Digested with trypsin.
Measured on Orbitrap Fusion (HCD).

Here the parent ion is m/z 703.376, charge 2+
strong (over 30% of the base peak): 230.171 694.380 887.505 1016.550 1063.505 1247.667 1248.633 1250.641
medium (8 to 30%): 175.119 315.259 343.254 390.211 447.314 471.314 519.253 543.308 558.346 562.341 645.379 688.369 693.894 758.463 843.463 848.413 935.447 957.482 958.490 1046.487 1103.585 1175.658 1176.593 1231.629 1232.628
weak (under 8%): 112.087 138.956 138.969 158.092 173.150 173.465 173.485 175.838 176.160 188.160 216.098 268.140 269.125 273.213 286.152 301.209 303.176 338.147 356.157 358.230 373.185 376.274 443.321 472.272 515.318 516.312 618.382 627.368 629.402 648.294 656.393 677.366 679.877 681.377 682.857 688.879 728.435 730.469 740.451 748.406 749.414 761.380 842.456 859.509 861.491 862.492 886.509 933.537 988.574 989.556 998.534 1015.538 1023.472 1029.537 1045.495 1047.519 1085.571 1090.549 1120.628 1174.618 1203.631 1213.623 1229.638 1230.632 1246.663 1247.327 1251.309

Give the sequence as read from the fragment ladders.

The precursor, m/z 703.376 with charge state 2+, has neutral mass 1404.737 Da.

Beginning at water plus a proton (19.018), read the y ions from the C-terminus:
y1 175.119: +156.101 = R
y2 303.176: +128.057 = Q
y3 390.211: +87.035 = S
y4 519.253: +129.042 = E
y5 648.294: +129.041 = E
y6 761.380: +113.086 = L/I
y7 848.413: +87.033 = S
y8 935.447: +87.034 = S
y9 1063.505: +128.058 = Q
Last y ion to whole peptide (MH+): 342.24 = L/I with the terminal +229.16

b series from the N-terminal end, starting value H+ (1.007):
b1 343.254: +342.247 = L/I with the terminal +229.16
b2 471.314: +128.060 = Q
b3 558.346: +87.032 = S
b4 645.379: +87.033 = S
b5 758.463: +113.084 = L/I
b6 887.505: +129.042 = E
b7 1016.550: +129.045 = E
b8 1103.585: +87.035 = S
b9 1231.629: +128.044 = Q
What remains between the final b ion and the whole peptide (MH+, less water)? 156.11 = R

The peptide comes out as [TMT6plex]-LQSSLEESQR, calculated mass 1404.741 Da. The ladders do not distinguish L from I.

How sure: 0.99
Ions assigned: 112.087 -> Imm-R-17; 158.092 -> y(1)-17; 175.119 -> y(1); 216.098 -> int. QS; 230.171 -> cleaved tag; 286.152 -> y(2)-17; 303.176 -> y(2); 315.259 -> a(1); 343.254 -> b(1); 373.185 -> y(3)-17; 390.211 -> y(3); 443.321 -> a(2); 471.314 -> b(2); 519.253 -> y(4); 558.346 -> b(3); 627.368 -> b(4)-18; 645.379 -> b(4); 648.294 -> y(5); 694.380 -> precursor-18^2; 730.469 -> a(5); 740.451 -> b(5)-18; 758.463 -> b(5); 761.380 -> y(6); 848.413 -> y(7); 859.509 -> a(6); 887.505 -> b(6); 935.447 -> y(8); 998.534 -> b(7)-18; 1016.550 -> b(7); 1045.495 -> y(9)-18; 1046.487 -> y(9)-17; 1063.505 -> y(9); 1085.571 -> b(8)-18; 1103.585 -> b(8); 1213.623 -> b(9)-18; 1231.629 -> b(9); 1232.628 -> b(9)+i